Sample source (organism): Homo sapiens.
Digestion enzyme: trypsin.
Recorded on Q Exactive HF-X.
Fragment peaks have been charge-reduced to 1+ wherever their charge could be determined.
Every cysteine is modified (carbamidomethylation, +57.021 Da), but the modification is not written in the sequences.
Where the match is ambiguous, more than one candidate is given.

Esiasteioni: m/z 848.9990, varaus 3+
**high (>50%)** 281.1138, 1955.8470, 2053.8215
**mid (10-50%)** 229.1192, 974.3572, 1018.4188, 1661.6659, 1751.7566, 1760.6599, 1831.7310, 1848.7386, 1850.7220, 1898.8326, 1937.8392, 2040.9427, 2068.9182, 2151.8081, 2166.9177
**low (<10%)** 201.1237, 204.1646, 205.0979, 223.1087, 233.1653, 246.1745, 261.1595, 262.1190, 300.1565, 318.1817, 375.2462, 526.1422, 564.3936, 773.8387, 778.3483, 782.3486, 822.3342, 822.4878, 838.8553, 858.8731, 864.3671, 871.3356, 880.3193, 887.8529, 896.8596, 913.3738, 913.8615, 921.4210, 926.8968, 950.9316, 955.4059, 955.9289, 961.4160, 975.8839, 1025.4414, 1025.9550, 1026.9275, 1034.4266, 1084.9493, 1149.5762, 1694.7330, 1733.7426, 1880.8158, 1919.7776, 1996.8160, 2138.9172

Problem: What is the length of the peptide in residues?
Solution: It contains 21 residues.

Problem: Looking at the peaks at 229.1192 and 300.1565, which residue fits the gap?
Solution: The gap amounts to 71.0373; the matching residue is alanine (A) at residue mass 71.0371.

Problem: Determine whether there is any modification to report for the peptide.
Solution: Yes, list a SILAC label on K4, a SILAC label on K5, phosphorylation on S8 and phosphorylation on S11.

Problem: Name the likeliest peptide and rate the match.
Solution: VEAK[Label:2H(4)]K[Label:2H(4)]EES[Phospho]EES[Phospho]DDDMGFGLFD
Est. probability: 99%
Next best: -

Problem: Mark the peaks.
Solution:
* 201.1237 = a2
* 204.1646 = int. AK[Label:2H(4)]
* 205.0979 = int. GF
* 229.1192 = b2
* 233.1653 = int. LF-28
* 261.1595 = int. LF
* 262.1190 = int. GFG
* 281.1138 = y2
* 300.1565 = b3
* 318.1817 = int. FGL
* 564.3936 = b5
* 773.8387 = b13-98^2+
* 822.4878 = b7
* 871.3356 = b14-18^2+
* 880.3193 = b14^2+
* 896.8596 = b15-98^2+
* 974.3572 = b16^2+
* 1149.5762 = b10-98
* 1661.6659 = b14-98
* 1996.8160 = b17-98
* 2053.8215 = b18-98
* 2151.8081 = b18
* 2166.9177 = b19-98